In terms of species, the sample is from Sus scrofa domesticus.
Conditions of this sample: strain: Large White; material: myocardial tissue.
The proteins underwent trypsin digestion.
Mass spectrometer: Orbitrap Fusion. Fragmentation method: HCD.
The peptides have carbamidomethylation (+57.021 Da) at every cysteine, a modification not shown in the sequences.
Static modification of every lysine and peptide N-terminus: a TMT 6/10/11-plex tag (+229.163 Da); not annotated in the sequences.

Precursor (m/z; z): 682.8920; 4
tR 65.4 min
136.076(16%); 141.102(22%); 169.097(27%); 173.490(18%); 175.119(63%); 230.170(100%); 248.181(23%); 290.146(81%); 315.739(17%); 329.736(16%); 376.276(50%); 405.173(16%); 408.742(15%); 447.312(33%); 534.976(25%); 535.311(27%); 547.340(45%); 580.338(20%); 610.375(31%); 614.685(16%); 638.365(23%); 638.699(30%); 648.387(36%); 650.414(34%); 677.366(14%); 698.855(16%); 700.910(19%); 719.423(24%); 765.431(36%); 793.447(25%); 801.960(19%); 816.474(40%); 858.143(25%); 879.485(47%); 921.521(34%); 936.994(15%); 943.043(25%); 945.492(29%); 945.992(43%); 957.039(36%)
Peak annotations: tag ion at 230.170 | y1 at 376.276 | y3 at 547.340 | y6 at 816.474 | b14^2+ at 957.039 | y4 at 648.387 | b13^2+ at 921.521 | b14^3+ 13C at 638.699 | b10^3+ 13C at 535.311 | b10-NH3^2+ at 793.447 | b10^3+ at 534.976 | y5 at 719.423 | b14^3+ at 638.365 | b10^2+ at 801.960 | b13^3+ at 614.685 | imm Y at 136.076 | b2^2+ at 329.736 | y6^2+ at 408.742
Candidate: AKPVWYAGRDPAAAPATGNK
Posterior probability: 90%
PTMs: only the fixed ones | Elemental formula: C116[13C]12H201N30[15N]3O32 | Precursor error: -1.5 ppm | Explained intensity: 47% | Bond coverage: 8 of 19 | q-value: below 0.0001 | Measured neutral mass: 2727.539 Da